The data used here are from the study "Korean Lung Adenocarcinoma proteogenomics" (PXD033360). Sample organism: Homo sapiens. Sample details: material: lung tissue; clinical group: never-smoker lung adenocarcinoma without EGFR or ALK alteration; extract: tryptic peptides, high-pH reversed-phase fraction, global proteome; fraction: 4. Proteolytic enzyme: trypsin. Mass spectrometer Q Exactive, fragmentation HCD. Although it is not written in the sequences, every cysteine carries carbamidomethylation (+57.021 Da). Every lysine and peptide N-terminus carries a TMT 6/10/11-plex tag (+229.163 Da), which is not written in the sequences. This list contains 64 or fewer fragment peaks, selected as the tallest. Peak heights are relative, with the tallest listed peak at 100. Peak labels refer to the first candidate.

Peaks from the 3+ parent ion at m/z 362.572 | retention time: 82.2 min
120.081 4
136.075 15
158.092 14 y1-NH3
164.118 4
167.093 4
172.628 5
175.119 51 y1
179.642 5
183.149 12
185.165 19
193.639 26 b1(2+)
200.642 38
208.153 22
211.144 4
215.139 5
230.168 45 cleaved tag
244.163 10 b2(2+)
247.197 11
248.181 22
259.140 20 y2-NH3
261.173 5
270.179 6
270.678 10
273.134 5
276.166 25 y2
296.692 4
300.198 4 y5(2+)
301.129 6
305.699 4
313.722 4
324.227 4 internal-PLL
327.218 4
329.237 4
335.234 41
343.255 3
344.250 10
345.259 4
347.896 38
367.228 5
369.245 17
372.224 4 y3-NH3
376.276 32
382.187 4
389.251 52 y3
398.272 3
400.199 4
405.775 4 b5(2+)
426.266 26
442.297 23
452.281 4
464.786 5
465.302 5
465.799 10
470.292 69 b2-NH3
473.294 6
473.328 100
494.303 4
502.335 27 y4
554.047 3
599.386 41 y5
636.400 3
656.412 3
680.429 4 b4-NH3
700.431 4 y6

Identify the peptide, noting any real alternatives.
RTPLLTR (confidence 0.99)

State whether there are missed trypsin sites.
After R1; 1 in total.

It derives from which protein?
E3 ubiquitin-protein ligase HUWE1 (HUWE1, Q7Z6Z7), residues 156 to 162.

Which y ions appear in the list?
y1, y2, y3, y4, y5 and y6.